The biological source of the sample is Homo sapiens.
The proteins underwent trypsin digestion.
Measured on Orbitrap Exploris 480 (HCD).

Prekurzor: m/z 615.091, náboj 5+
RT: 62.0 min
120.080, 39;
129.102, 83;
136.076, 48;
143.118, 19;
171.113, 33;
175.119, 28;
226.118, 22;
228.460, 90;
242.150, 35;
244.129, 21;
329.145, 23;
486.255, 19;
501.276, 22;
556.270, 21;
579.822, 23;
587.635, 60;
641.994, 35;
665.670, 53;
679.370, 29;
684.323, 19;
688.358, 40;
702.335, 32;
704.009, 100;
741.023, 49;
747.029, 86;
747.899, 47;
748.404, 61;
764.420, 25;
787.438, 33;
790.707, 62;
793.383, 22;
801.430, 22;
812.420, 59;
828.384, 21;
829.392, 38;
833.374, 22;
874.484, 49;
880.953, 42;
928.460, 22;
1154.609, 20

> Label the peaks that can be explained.
175.119 -> y(1) +R, 579.822 -> y(9)^2, 679.370 -> y(11)^2 +QA, 747.899 -> y(12)^2 +H, 812.420 -> y(13)^2 +E, 880.953 -> y(14)^2 +H, 587.635 -> y(14)^3, 641.994 -> y(15)^3 +Y, 665.670 -> y(16)^3 +A, 704.009 -> y(17)^3 +D, 747.029 -> y(18)^3 +E, 790.707 -> y(19)^3 +M, 244.129 -> b(2) +DK, 486.255 -> b(4) +LE, 702.335 -> b(6) +SE, 833.374 -> b(7) +M, 226.118 -> b(2)-H2O, 556.270 -> b(5)-NH3, 684.323 -> b(6)-H2O, 136.076 -> imm(Y), 748.404 -> y(12)^2+i

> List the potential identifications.
DKLESEMEDAYHEHQANLLRQDLMR, probability 99%

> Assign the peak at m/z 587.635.
m/z 587.635: y(14)^3, the last 14 residues (HEHQANLLRQDLMR), charge 3+.

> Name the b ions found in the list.
b2, b4, b6 and b7.

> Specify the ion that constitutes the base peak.
Ion y(17)^3 is the peak at m/z 704.009: the last 17 residues (DAYHEHQANLLRQDLMR), charge 3+.